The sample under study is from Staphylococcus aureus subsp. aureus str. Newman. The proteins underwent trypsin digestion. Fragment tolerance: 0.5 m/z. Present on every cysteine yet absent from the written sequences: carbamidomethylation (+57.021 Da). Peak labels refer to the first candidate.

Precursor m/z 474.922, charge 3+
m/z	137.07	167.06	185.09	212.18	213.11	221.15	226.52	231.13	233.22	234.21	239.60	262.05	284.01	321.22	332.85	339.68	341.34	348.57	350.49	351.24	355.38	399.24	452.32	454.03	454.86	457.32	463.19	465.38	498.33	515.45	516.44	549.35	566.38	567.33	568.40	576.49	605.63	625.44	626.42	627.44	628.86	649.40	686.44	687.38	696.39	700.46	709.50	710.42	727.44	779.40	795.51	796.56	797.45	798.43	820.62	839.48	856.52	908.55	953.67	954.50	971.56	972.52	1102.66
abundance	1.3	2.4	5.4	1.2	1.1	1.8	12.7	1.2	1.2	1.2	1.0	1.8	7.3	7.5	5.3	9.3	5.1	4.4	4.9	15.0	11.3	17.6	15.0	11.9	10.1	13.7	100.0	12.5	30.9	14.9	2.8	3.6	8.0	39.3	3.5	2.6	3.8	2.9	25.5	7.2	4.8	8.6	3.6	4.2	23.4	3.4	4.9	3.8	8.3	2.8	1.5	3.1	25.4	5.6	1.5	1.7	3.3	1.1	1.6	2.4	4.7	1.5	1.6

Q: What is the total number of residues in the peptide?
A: 11 amino acid residues.

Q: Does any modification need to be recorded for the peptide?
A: Reportable modification: yes; a heavy SILAC label on R1, a heavy SILAC label on K10 and a heavy SILAC label on R11.

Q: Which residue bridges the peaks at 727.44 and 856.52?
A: The residue mass of glutamate (E) is 129.04, which matches the gap of 129.08.

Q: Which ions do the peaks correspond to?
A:
| m/z | ion |
|---|---|
| 185.09 | y(1) +R[Label:13C(6)15N(4)] |
| 321.22 | y(2) +K[Label:13C(6)15N(2)] |
| 452.32 | y(3) +M |
| 567.33 | y(4) +D |
| 696.39 | y(5) +E |
| 797.45 | y(6) +T |
| 399.24 | y(6)^2 |
| 463.19 | y(7)^2 +Q |
| 628.86 | y(10)^2 +LAF |
| 351.24 | b(3) +R[Label:13C(6)15N(4)]LA |
| 498.33 | b(4) +F |
| 626.42 | b(5) +Q |
| 727.44 | b(6) +T |
| 856.52 | b(7) +E |
| 971.56 | b(8) +D |
| 549.35 | y(4)-18 |
| 339.68 | y(5)-18^2 |
| 779.40 | y(6)-18 |
| 709.50 | b(6)-18 |
| 355.38 | b(6)-18^2 |
| 954.50 | b(8)-17 |
| 568.40 | y(4) isotope |
| 627.44 | b(5) isotope |
| 798.43 | y(6) isotope |
| 972.52 | b(8) isotope |

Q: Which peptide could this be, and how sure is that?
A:
1. R[Label:13C(6)15N(4)]LAFQTEDMK[Label:13C(6)15N(2)]R[Label:13C(6)15N(4)]: 99%

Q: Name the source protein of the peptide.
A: Uncharacterized protein (NWMN_1102, A0A0H3KFX5), residues 113 to 123.